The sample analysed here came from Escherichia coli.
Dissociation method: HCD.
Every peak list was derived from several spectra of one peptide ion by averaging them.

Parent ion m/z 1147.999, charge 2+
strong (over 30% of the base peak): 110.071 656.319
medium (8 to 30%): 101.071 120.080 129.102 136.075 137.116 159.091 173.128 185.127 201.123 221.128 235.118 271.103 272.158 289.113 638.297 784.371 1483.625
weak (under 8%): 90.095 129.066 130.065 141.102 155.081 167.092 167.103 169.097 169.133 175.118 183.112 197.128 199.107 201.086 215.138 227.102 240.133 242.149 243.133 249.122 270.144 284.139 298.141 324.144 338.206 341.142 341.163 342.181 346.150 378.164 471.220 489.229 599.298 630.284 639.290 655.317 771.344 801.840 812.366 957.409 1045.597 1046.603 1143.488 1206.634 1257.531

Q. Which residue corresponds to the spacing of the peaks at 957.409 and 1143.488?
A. The spacing comes out at 186.079. That corresponds to tryptophan (W), residue mass 186.079.

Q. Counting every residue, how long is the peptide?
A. The peptide is 19 residues long.

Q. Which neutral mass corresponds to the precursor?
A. Taking the proton mass 1.00728 off the m/z and then multiplying by 2 gives 2293.983 Da.

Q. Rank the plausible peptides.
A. TVSNSWHPENWGEDGPWMR(+10)
Match confidence: 99%

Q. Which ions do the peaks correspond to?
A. 110.071 -> H immonium, 155.081 -> int GP, 159.091 -> W immonium, 173.128 -> a2, 183.112 -> b2-H2O, 185.127 -> y1, 199.107 -> int PE-CO, 201.123 -> b2, 227.102 -> int PE, 235.118 -> int HP, 270.144 -> b3-H2O, 271.103 -> int SNS-H2O, 284.139 -> int PW, 289.113 -> int SNS, 324.144 -> int WH, 341.142 -> int PEN, 341.163 -> int GPW, 471.220 -> b5-H2O, 489.229 -> b5, 599.298 -> y4, 639.290 -> y5-NH3, 656.319 -> y5, 771.344 -> y6, 784.371 -> a7, 801.840 -> y13-H2O++, 812.366 -> b7, 957.409 -> y8, 1143.488 -> y9, 1257.531 -> y10, 1483.625 -> y12

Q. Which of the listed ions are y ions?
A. y1, y4, y5, y6, y8, y9, y10 and y12.

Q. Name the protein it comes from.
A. Phosphoribosylformylglycinamidine synthase (purL, P15254), residues 1267 to 1285.

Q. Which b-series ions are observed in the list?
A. b2, b5 and b7.